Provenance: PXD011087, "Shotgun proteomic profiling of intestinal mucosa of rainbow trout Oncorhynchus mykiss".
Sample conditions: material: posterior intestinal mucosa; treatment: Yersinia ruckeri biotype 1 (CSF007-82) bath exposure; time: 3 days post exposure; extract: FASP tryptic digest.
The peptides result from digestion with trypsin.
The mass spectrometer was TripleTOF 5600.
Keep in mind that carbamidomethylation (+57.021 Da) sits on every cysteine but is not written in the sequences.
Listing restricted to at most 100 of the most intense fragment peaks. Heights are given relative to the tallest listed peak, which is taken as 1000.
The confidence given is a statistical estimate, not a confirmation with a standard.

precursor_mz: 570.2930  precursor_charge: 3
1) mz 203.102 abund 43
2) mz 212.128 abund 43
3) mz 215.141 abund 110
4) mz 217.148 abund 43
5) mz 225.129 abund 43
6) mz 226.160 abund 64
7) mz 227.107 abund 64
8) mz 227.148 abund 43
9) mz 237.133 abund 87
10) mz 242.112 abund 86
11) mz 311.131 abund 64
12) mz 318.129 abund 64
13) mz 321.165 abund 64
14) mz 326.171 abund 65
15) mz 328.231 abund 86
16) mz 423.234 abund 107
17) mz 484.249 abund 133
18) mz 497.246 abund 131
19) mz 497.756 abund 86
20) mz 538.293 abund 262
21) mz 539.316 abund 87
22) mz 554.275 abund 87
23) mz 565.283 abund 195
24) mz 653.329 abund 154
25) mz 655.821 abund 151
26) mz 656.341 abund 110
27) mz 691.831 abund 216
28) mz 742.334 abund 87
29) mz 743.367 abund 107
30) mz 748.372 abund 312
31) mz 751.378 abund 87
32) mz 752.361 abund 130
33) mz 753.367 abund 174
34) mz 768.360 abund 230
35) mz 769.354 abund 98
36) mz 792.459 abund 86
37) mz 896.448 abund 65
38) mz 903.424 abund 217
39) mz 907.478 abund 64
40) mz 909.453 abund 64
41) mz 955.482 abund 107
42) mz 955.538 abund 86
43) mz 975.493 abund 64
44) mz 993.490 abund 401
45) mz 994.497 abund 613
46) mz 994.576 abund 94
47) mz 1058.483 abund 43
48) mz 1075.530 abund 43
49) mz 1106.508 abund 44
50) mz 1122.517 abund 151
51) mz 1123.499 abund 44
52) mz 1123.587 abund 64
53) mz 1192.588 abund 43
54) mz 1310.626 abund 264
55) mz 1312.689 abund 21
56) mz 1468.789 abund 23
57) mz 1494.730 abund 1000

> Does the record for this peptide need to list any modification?
No modifications to list.

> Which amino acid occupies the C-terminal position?
Arginine [R].

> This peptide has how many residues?
15 residues long.

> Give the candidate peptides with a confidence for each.
TILASTEPKDDLSYR - 99%

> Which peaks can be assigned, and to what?
b2 at 215.141, int(STE) at 318.129, y8++ at 497.246, y4 at 538.293, y5 at 653.329, y11++ at 655.821, y6 at 768.360, y7 at 896.448, y8-H2O at 975.493, y8 at 993.490, y11 at 1310.626, y13 at 1494.730